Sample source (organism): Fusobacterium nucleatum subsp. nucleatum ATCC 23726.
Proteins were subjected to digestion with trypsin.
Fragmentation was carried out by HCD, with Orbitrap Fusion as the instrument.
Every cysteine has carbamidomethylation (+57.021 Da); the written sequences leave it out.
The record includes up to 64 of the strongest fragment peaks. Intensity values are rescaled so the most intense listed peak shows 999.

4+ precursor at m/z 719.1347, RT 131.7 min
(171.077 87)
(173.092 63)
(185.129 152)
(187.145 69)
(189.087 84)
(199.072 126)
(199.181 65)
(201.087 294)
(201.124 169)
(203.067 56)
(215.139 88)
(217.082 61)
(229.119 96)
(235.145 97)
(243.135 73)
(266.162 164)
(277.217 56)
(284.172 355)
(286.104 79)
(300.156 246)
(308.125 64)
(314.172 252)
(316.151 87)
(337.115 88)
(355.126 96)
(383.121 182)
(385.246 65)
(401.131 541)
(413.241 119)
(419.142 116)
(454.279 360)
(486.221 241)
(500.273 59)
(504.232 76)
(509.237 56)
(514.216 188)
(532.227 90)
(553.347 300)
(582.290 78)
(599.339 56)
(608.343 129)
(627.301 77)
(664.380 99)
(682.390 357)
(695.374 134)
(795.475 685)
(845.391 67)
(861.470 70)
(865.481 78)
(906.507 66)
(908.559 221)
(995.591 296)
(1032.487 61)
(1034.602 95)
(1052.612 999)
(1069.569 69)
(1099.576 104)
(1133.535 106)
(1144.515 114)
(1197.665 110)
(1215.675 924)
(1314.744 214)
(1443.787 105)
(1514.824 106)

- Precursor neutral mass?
  The calculation (m/z − 1.00728) × 4 returns 2872.510 Da.

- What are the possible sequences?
  ITSGIDKESSDIIAEVYGSIIEVGIHK
Assignment confidence: 99%

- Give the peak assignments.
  {"171.077": "internal-TS-H2O", "173.092": "internal-AE-CO", "185.129": "internal-IA", "187.145": "a2", "189.087": "internal-TS", "199.072": "internal-ES-H2O", "201.087": "internal-AE", "201.124": "internal-SI", "203.067": "internal-SD", "215.139": "b2", "217.082": "internal-ES", "229.119": "internal-ID", "243.135": "internal-IE", "266.162": "y2-H2O", "284.172": "y2", "300.156": "internal-AEV", "308.125": "internal-YGS", "314.172": "internal-IAE", "316.151": "internal-SDI", "413.241": "internal-DIIA", "419.142": "internal-ESSD", "454.279": "y4", "553.347": "y5", "599.339": "y11-H2O^2", "608.343": "y11^2", "664.380": "y6-H2O", "682.390": "y6", "795.475": "y7", "908.559": "y8", "995.591": "y9", "1034.602": "y10-H2O", "1052.612": "y10", "1133.535": "b11", "1197.665": "y11-H2O", "1215.675": "y11", "1314.744": "y12", "1443.787": "y13", "1514.824": "y14"}

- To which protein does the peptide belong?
  Nucleotide sugar dehydrogenase (wbtE, D5RFH2), residues 170 to 196.

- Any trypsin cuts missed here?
  1, on the C-terminal side of K7.

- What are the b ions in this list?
  b2 and b11.